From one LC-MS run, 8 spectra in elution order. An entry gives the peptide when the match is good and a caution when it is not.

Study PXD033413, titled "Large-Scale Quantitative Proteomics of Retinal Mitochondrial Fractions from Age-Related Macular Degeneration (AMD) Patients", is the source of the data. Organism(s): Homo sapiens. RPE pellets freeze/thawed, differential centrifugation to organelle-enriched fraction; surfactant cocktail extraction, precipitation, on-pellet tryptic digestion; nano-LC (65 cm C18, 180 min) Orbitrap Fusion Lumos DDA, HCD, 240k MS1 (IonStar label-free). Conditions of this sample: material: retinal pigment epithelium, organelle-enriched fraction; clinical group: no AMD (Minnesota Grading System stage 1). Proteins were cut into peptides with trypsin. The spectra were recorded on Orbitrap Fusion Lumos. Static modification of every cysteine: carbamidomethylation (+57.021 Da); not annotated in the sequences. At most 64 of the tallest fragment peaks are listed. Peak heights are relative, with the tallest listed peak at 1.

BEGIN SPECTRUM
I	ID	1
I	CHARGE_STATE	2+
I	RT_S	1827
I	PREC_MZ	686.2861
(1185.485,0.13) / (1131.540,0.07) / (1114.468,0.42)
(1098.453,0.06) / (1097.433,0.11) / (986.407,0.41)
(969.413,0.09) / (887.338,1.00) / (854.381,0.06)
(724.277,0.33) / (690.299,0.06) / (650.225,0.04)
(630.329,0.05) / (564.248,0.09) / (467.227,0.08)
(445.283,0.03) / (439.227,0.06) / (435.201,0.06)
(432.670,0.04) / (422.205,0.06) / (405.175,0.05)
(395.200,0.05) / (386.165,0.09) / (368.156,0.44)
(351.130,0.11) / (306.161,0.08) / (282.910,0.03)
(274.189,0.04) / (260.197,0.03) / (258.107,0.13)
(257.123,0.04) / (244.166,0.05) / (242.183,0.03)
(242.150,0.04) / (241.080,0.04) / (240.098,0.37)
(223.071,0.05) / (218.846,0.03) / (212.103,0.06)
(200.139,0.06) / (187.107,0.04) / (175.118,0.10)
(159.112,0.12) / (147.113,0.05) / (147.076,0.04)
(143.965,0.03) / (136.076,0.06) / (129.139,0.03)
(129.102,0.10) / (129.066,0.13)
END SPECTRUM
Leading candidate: EQQVYCEEMR (confidence 0.99)
Share of listed intensity explained: 67% | Backbone bonds with an ion: 8 of 9 | From protein: Mitofusin-2 (MFN2, O95140) | Taxon: Homo sapiens
Explained peaks: y6+ 887.338, b3-H2O+ 368.156, y8+ 1114.468, y7+ 986.407, b2-H2O+ 240.098, y5+ 724.277, b2+ 258.107, y8-NH3+ 1097.433, y1+ 175.118, y4+ 564.248, b3+ 386.165, b4-H2O+ 467.227, y2+ 306.161, y3+ 435.201, imm Y 136.076, int. QQ 257.123, b2-NH3+ 241.080

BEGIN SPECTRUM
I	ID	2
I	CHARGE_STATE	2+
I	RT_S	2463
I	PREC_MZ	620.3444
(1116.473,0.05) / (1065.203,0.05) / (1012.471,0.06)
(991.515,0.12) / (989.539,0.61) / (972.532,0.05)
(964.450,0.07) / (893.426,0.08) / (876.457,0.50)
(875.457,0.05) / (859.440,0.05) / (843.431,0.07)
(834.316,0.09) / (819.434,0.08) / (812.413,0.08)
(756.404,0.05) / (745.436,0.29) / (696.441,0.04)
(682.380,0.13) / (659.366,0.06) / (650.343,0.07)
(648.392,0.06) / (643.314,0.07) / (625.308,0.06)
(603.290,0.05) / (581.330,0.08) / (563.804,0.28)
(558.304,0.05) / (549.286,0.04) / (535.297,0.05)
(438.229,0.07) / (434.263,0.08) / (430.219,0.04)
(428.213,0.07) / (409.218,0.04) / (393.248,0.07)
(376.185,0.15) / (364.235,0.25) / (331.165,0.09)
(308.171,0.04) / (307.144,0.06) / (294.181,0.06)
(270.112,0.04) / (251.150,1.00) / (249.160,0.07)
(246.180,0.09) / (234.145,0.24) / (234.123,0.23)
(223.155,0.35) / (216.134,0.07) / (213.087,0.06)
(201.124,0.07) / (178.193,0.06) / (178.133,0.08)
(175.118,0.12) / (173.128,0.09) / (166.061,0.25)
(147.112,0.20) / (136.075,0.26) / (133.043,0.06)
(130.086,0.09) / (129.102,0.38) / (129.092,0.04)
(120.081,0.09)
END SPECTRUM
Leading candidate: LHLGHTFSLSK (confidence 0.99)
Share of listed intensity explained: 60% | Backbone bonds with an ion: 9 of 10 | From protein: Leucine--tRNA ligase, cytoplasmic (LARS1, Q9P2J5) | Taxon: Homo sapiens
Explained peaks: b2+ 251.150, y9+ 989.539, y8+ 876.457, y1-H2O+ 129.102, a2+ 223.155, y10++ 563.804, b3+ 364.235, y2+ 234.145, y1+ 147.112, y6+ 682.380, imm F 120.081, y1-NH3+ 130.086, int. SL-CO 173.128, y5+ 581.330, y4+ 434.263, y7+ 819.434, b8-H2O++ 438.229, int. SL 201.124, y2-H2O+ 216.134, b6+ 659.366, b8-H2O+ 875.457, y9-NH3+ 972.532, b5+ 558.304, y8-NH3+ 859.440, y8-NH3++ 430.219, int. LGHT 409.218, int. HLG 308.171

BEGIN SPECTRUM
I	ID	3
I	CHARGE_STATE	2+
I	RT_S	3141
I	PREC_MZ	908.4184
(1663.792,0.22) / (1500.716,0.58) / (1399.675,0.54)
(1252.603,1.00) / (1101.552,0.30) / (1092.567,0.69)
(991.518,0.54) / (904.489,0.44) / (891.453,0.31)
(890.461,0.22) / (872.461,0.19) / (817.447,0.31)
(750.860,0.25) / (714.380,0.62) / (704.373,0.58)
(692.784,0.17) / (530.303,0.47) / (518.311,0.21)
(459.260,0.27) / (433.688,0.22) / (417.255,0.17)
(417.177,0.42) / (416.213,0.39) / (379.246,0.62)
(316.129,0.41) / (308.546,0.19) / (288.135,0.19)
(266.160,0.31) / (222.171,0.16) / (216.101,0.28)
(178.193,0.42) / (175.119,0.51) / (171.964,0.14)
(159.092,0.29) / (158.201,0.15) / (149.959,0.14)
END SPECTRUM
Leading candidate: WETFCTSSLGETNKR (confidence 0.99)
Share of listed intensity explained: 55% | Backbone bonds with an ion: 11 of 14 | From protein: Serine/threonine-protein phosphatase 6 regulatory subunit 3 (PPP6R3, Q5H9R7) | Taxon: Homo sapiens
Explained peaks: y11+ 1252.603, y10+ 1092.567, y6+ 704.373, y13+ 1500.716, y9+ 991.518, y12+ 1399.675, y1+ 175.119, y8+ 904.489, b3+ 417.177, b2+ 316.129, y7+ 817.447, imm W 159.092, y13++ 750.860, y4+ 518.311, a2+ 288.135, y3+ 417.255

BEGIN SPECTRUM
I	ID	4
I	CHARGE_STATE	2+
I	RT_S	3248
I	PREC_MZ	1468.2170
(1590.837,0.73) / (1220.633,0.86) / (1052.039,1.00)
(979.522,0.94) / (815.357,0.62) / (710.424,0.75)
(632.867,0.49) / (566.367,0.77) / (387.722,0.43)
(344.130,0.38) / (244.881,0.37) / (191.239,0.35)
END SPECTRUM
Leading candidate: AESSSGGGTVPSSAGILEQGPSPGDGSPPKPK (confidence 0.60)
Explained peaks: y22++ 1052.039, y10+ 979.522, y13+ 1220.633, y5+ 566.367, y7+ 710.424, y16+ 1590.837, b10-H2O+ 815.357

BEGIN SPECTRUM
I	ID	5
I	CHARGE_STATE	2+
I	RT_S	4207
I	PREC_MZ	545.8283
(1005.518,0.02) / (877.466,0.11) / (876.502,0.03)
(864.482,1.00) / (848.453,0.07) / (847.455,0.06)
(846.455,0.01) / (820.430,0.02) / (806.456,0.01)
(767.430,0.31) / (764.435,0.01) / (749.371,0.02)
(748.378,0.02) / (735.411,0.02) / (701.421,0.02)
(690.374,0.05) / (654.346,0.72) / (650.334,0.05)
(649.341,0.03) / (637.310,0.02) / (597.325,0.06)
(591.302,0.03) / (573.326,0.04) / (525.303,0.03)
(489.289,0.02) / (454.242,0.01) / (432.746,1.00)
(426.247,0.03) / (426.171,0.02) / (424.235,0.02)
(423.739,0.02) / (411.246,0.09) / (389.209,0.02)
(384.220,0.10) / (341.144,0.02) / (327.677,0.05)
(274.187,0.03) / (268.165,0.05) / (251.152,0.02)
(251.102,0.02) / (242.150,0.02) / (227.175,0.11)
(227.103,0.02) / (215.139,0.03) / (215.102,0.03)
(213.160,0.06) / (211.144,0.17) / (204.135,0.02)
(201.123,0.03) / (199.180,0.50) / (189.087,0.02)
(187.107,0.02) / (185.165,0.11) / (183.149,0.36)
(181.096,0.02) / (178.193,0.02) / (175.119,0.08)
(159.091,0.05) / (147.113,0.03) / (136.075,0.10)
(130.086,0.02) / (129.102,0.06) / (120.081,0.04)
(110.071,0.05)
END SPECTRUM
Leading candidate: LIPLGWHVR (confidence 0.99)
Share of listed intensity explained: 80% | Backbone bonds with an ion: 8 of 8 | From protein: Retinoschisin (RS1, O15537) | Taxon: Homo sapiens
Explained peaks: y7++ 432.746, y7+ 864.482, y5+ 654.346, a2+ 199.180, int. IP-CO 183.149, y6+ 767.430, int. IP 211.144, b2+ 227.175, y6++ 384.220, y3+ 411.246, y1+ 175.119, y7-NH3+ isotope 848.453, y4+ 597.325, y7-NH3+ 847.455, imm W 159.091, y5++ 327.677, imm H 110.071, int. PLG 268.165, int. PLGWHV 690.374, y2+ 274.187, int. PLGWH 591.302, y7-NH3++ 424.235, y8++ 489.289, int. PLGW 454.242

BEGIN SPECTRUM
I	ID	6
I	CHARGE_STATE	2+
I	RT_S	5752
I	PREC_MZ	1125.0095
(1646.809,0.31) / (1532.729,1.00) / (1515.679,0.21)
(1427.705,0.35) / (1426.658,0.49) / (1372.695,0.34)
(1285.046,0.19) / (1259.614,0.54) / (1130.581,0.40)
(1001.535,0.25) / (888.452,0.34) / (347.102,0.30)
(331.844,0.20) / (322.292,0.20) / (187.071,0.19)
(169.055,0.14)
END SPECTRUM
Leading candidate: DAGECAICLEELQQGDTIAR (confidence 0.90)
Share of listed intensity explained: 62% | Backbone bonds with an ion: 7 of 19 | From protein: E3 ubiquitin-protein ligase ZNRF2 (ZNRF2, Q8NHG8) | Taxon: Homo sapiens
Explained peaks: y13+ 1532.729, y11+ 1259.614, y10+ 1130.581, y12+ 1372.695, y8+ 888.452, int. GEC 347.102, y9+ 1001.535, b2+ 187.071

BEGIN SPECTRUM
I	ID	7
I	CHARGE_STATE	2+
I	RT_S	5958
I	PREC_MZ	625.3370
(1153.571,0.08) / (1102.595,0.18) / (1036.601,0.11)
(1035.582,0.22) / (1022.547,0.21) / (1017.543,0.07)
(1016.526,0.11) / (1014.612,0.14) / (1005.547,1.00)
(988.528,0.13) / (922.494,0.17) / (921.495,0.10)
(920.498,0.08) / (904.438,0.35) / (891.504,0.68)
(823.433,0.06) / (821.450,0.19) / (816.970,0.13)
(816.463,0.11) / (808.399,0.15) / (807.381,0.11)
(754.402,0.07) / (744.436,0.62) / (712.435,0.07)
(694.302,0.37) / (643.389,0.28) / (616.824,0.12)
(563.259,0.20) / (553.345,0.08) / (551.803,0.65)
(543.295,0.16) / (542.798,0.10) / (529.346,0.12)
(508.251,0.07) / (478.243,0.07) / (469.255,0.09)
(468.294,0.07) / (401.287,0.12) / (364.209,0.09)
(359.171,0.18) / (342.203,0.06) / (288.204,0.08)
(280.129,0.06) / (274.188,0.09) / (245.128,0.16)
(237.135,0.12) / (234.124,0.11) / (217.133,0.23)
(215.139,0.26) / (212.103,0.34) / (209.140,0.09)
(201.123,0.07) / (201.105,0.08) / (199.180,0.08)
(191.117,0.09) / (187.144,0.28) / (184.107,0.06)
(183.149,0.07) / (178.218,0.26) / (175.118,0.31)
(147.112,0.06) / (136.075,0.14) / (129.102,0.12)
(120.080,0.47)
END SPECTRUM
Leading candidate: FPNFTNQLLR (confidence 0.99)
Share of listed intensity explained: 52% | Backbone bonds with an ion: 9 of 9 | From protein: Trafficking protein particle complex subunit 11 (TRAPPC11, Q7Z392) | Taxon: Homo sapiens
Explained peaks: y8+ 1005.547, y7+ 891.504, y9++ 551.803, y6+ 744.436, imm F 120.080, int. PN 212.103, y1+ 175.118, y5+ 643.389, a2+ 217.133, y9+ 1102.595, b3+ 359.171, y9-NH3++ 543.295, b2+ 245.128, y8-NH3+ 988.528, y3+ 401.287, y4+ 529.346, parent-NH3++ 616.824, y9-H2O++ 542.798, y6-NH3++ 364.209, y2+ 288.204, int. PN-CO 184.107
Probable second peptide in the scan: AFIHWVSQPLMCEVR (3+), giving y2+ 274.188, b4+ 469.255, y4+ 563.259, y5+ 694.302, b6+ 754.402, y6+ 807.381, y7+ 904.438

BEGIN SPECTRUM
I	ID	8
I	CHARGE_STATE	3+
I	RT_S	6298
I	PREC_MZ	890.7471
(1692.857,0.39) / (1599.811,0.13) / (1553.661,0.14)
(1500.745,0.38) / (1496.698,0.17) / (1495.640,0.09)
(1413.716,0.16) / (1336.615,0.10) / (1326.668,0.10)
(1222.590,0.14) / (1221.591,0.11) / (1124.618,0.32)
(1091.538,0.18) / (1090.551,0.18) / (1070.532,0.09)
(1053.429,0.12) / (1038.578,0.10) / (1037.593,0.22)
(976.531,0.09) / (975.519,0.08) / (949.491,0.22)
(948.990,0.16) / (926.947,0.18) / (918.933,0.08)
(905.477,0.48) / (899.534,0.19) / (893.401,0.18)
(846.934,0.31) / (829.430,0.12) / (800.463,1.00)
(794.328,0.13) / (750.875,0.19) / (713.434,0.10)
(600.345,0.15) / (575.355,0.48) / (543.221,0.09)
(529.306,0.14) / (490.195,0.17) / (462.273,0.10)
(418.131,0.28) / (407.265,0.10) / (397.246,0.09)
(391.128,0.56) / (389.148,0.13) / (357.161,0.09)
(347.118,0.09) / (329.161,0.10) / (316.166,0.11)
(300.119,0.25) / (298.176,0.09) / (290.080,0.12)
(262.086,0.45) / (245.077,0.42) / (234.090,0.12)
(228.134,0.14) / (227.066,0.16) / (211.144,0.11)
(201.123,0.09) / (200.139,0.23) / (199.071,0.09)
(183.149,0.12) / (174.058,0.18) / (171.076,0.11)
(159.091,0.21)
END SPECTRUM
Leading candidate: TCEVAAWCPVEDDTHVPQPAFLK (confidence 0.90)
Share of listed intensity explained: 38% | Backbone bonds with an ion: 9 of 22 | From protein: P2X purinoceptor 4 (P2RX4, Q99571) | Taxon: Homo sapiens
Explained peaks: y7+ 800.463, b3+ 391.128, y5+ 575.355, b2+ 262.086, y15+ 1692.857, y15++ 846.934, imm W 159.091, y8+ 899.534, y16++ 926.947, b4+ 490.195, int. CEV 389.148, a2+ 234.090, int. PAF 316.166, int. AAW 329.161, y3+ 407.265, int. CPV 357.161, b5-H2O+ 543.221